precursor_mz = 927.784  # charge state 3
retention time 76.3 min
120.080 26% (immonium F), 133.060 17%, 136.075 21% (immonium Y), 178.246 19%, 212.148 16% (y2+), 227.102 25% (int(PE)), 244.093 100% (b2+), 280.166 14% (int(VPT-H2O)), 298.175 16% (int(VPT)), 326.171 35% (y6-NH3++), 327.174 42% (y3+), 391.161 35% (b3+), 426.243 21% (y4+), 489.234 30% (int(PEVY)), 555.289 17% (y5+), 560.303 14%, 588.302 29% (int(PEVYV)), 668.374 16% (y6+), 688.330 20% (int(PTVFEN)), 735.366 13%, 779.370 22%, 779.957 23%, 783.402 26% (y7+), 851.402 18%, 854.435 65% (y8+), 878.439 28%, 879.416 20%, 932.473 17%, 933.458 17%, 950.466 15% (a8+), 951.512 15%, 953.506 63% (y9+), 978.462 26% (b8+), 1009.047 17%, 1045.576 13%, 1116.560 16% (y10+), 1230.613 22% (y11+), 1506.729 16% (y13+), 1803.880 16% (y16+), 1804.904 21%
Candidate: DQFPEVYVPTVFENYVADIEVDGK[Label:13C(6)15N(2)]
Assignment confidence: secure
PTMs: a heavy SILAC label on K24 | Monoisotopic mass: 2780.3312 Da | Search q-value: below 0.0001 | Organism: Homo sapiens

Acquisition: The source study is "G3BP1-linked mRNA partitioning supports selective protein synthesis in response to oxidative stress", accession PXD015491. organism=Homo sapiens. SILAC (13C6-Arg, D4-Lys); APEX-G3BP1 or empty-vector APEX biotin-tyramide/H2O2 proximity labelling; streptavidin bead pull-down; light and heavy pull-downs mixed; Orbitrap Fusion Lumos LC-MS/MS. Enzyme: trypsin. Peptides were fragmented with HCD and the spectra were recorded on Orbitrap Fusion Lumos.